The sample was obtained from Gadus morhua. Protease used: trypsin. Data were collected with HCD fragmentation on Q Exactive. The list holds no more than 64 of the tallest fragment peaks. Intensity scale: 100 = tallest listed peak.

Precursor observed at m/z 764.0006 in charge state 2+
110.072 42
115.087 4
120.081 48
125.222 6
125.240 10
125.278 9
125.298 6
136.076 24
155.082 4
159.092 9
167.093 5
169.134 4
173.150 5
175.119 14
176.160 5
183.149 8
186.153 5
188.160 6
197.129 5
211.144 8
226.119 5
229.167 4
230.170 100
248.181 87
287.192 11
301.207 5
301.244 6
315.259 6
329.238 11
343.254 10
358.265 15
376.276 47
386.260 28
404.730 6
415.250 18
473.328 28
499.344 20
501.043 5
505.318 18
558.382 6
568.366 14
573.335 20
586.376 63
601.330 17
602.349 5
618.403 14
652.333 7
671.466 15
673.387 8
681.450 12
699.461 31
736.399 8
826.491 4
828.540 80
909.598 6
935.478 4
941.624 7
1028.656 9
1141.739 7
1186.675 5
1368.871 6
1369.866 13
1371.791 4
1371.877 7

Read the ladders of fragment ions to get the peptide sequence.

Taking the precursor at m/z 764.0006 with its charge of 2+, we get a neutral mass of 1525.987 Da.

y ladder, read from the C-terminal end, beginning with water plus a proton (19.018):
y1 376.276: +357.258 = K(+229.16)
y2 505.318: +129.042 = E
y3 618.403: +113.085 = L/I
y5 828.540: +210.137 = a gap consistent with L/I + P
y6 941.624: +113.084 = L/I
y7 1028.656: +87.032 = S
y8 1141.739: +113.083 = L/I
Beyond the last y ion, up to the whole peptide (MH+): 385.25 = a gap consistent with R, or G + V, after taking off the terminal +229.16

b ladder, starting at 1.007 for a proton, read from the N-terminus:
b1 287.192: +286.185 = G with the terminal +229.16
b2 386.260: +99.068 = V
b3 499.344: +113.084 = L/I
b4 586.376: +87.032 = S
b5 699.461: +113.085 = L/I
b7 909.598: +210.137 = a gap consistent with L/I + P
Spacing between the final b ion and MH+ minus water: 599.39 = an unresolved gap

These steps get as far as [+229.1629]-GVLSL[gap 210.137]LEK[+229.1629], leaving the gaps open. Read L as L or I.

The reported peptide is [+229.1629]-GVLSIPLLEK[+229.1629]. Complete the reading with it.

210.137: PL, 210.137 by calculation
Calculated mass 1525.985 Da; observed 1525.987 Da.

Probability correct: 0.99
Annotation:
mz,ion
376.28,y(1)
505.32,y(2)
618.40,y(3)
828.54,y(5)
941.62,y(6)
1028.66,y(7)
1141.74,y(8)
287.19,b(1)
386.26,b(2)
499.34,b(3)
586.38,b(4)
699.46,b(5)
909.60,b(7)
568.37,b(4)-H2O
681.45,b(5)-H2O
358.27,a(2)
558.38,a(4)
671.47,a(5)
230.17,whole tag